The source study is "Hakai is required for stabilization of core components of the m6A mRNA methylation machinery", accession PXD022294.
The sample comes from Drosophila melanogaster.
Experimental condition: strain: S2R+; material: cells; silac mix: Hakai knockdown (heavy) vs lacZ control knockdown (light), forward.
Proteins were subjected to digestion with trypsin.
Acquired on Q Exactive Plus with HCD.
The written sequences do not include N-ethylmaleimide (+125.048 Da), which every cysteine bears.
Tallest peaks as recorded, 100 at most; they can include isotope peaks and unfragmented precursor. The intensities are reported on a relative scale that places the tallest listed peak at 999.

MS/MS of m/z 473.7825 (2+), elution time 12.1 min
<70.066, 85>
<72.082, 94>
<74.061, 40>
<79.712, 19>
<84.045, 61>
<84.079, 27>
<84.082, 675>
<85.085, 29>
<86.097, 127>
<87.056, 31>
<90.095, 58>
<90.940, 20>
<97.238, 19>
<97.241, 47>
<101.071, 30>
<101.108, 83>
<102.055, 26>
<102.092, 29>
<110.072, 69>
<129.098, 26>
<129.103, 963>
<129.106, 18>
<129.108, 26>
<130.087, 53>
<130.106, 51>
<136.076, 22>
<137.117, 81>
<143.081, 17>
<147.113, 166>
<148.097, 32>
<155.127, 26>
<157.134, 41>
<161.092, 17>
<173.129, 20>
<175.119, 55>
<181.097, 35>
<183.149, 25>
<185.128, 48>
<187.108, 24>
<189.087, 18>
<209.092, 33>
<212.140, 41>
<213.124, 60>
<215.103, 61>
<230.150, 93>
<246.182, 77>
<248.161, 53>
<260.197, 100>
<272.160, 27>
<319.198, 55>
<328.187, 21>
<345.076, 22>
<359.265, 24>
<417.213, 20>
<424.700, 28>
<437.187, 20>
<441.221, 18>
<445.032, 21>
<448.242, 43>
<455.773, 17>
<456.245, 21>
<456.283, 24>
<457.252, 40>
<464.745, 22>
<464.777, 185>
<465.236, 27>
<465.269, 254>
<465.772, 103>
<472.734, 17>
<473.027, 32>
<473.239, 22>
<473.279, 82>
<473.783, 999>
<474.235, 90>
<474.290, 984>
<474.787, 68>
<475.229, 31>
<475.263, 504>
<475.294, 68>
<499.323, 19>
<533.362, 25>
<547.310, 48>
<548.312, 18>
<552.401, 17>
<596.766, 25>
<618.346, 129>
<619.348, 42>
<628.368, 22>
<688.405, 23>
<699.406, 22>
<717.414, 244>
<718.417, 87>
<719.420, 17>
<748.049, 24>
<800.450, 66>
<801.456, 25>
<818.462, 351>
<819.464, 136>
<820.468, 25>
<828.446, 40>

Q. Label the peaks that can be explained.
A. [(147.113, "y1"), (248.161, "y2"), (319.198, "y3"), (448.242, "y4"), (547.310, "y5"), (618.346, "y6"), (717.414, "y7"), (818.462, "y8"), (230.150, "b2"), (499.323, "b5"), (628.368, "b6"), (699.406, "b7"), (800.450, "b8"), (129.103, "y1-H2O"), (130.087, "y1-NH3"), (212.140, "b2-H2O"), (213.124, "b2-NH3"), (101.108, "a1"), (464.777, "precursor-H2O^2"), (465.269, "precursor-NH3^2"), (473.783, "precursor^2"), (272.160, "int TVA"), (72.082, "Imm-V"), (74.061, "Imm-T"), (84.045, "Imm-E-H2O"), (84.082, "Imm-K-NH3"), (102.055, "Imm-E"), (85.085, "Imm-K-NH3 13C"), (465.772, "precursor-NH3^2 13C"), (548.312, "y5 13C"), (619.348, "y6 13C"), (718.417, "y7 13C"), (719.420, "y7 13C2"), (801.456, "b8 13C"), (819.464, "y8 13C"), (820.468, "y8 13C2")]

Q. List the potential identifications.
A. KTVAVEATK
Confidence: 99%
Other possibilities: none in contention

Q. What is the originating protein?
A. Protein peanut (pnut, P40797), residues 182 to 190.